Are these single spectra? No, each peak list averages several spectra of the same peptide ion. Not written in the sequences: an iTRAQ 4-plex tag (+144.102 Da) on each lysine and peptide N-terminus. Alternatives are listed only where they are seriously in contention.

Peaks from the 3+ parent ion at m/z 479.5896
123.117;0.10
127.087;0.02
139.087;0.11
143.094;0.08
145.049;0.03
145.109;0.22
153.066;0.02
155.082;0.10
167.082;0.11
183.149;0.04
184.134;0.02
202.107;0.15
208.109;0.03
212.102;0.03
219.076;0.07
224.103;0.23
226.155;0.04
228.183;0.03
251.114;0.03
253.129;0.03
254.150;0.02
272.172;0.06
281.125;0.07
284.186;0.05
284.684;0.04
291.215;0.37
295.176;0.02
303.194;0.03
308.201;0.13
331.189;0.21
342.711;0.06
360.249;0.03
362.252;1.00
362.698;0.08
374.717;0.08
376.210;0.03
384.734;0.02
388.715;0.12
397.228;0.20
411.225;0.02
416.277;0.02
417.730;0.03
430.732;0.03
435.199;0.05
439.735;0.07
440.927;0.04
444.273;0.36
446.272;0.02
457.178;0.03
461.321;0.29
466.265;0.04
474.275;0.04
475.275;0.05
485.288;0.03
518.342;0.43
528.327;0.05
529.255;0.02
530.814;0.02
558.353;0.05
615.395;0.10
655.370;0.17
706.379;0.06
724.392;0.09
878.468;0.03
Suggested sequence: WLPNS[Phospho]PGVAK
Reliability: 99%
Mods: phosphorylation on S5 | Chemical formula: C58[13C]6H102N15[15N]2O18P | Matched intensity: 59% | Protein match: MAX gene-associated protein (Mga, A2AWL7) | Protein positions: 444-453
Ion assignments:
127.087 → PG-CO internal
145.109 → cleaved tag
155.082 → PG internal
212.102 → PN internal
254.150 → PGV internal
291.215 → y1
303.194 → a1
308.201 → y5^2
331.189 → b1
342.711 → y6-H3PO4^2
362.252 → y2
416.277 → a2
444.273 → b2
461.321 → y3
518.342 → y4
615.395 → y5
655.370 → b4
724.392 → b5-H3PO4
878.468 → b7-H3PO4

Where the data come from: Organism of origin: Mus musculus. The fragments were produced by HCD.